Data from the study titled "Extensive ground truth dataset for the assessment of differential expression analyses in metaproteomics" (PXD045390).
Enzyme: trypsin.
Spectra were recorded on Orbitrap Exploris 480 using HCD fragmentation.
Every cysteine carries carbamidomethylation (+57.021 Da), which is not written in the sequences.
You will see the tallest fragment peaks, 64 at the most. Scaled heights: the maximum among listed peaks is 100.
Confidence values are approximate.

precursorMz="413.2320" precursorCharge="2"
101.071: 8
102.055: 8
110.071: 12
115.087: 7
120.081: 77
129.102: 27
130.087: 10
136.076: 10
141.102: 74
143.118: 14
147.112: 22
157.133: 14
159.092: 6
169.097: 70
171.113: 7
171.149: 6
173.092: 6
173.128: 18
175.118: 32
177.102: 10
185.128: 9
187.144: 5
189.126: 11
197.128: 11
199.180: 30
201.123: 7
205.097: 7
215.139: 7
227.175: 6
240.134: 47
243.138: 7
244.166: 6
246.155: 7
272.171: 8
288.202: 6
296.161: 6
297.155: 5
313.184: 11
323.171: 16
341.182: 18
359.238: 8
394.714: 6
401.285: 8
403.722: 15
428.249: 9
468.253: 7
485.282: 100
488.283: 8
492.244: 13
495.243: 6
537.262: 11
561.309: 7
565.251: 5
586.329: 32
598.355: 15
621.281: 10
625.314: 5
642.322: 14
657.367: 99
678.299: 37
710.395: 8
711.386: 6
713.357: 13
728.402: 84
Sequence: PAATPAAAR
Probability correct: 99%
Modified residues: none
Elemental formula: C35H60N12O11
Calculated mass: 824.4505 Da
Share of listed intensity explained: 51%
Backbone bonds with an ion: 6 of 8
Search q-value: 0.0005
Precursor neutral mass: 824.449 Da
Termini: one end was not made by the enzyme
Residues whose order the peaks leave open: P5-A7
Fragment assignments: a(2) (141.102); b(2) (169.097); int. AT (173.092); y(1) (175.118); b(3) (240.134); y(2) (246.155); a(4) (313.184); b(4)-H2O (323.171); b(4) (341.182); y(5)-NH3 (468.253); y(5) (485.282); y(6) (586.329); y(7) (657.367); y(8)-H2O (710.395); y(8) (728.402)